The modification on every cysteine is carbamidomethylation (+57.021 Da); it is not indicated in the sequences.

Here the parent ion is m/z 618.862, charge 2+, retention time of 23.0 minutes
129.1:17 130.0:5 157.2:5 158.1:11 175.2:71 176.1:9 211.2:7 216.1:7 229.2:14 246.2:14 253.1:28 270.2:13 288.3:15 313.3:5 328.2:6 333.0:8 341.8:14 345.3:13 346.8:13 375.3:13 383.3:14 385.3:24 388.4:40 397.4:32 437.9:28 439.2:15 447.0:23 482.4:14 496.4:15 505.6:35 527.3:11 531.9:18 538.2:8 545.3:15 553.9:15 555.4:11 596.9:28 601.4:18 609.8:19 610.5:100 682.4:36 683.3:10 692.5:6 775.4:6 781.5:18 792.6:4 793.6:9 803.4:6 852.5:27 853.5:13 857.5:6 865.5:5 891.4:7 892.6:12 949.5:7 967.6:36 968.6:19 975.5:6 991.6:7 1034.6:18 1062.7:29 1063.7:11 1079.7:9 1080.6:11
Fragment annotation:
- 157.2: y1-H2O+
- 175.2: y1+
- 229.2: y2-NH3+
- 246.2: y2+
- 253.1: b2-NH3+
- 270.2: b2+
- 328.2: y3-NH3+
- 341.8: y6++
- 345.3: y3+
- 346.8: b6++
- 385.3: b3+
- 388.4: b7-H2O++
- 397.4: b7++
- 439.2: b4-NH3+
- 447.0: b8++
- 496.4: b9++
- 531.9: b10++
- 545.3: y5+
- 555.4: b5+
- 609.8: parent-H2O++
- 682.4: y6+
- 683.3: y6+ iso1
- 692.5: b6+
- 775.4: b7-H2O+
- 781.5: y7+
- 793.6: b7+
- 852.5: y8+
- 853.5: y8+ iso1
- 892.6: b8+
- 949.5: y9-H2O+
- 967.6: y9+
- 968.6: y9+ iso1
- 991.6: b9+
- 1034.6: a10+
- 1062.7: b10+
- 1063.7: b10+ iso1
Call: LRDAVHTVVAR, secure
PTMs: none; Chemical formula: C53H93N19O15; Bonds covered: 9 of 10; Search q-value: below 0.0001; Protein match: Linear gramicidin synthetase subunit D (mps2, Q3L891); Location: 1134-1144; Species: Mycolicibacterium smegmatis; Neutral mass: 1235.709 Da; Order not fixed by the main ion series: L1-R2

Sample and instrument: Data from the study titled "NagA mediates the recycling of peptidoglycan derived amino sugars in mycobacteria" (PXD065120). organism=Mycolicibacterium smegmatis. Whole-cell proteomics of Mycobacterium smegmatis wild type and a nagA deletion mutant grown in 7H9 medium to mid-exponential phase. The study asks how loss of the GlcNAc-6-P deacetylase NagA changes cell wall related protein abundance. Sample conditions: material: whole cells; medium: Middlebrook 7H9; time: mid-exponential phase (OD600 0.8); genotype: wild type. The peptides result from digestion with trypsin. Data acquired on Orbitrap Fusion. Low-resolution MS/MS; allow 0.5 m/z on fragment masses.